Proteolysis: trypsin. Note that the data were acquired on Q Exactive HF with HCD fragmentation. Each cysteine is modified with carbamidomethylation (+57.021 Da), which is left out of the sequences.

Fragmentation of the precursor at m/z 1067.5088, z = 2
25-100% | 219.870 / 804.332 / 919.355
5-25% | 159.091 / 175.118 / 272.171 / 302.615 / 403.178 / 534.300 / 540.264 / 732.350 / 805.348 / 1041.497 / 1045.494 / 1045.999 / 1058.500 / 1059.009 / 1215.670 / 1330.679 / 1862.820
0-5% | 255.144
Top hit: WTADSGEGDFLAEGGGVRGPR (uncertain)
Identified fragments:
y13: 1330.679
y12: 1215.670
y2: 272.171
precursor-H2O^2+ M+1: 1059.009
immonium W: 159.091
precursor-H2O^2+: 1058.500
y1: 175.118
b19: 1862.820
y2-NH3: 255.144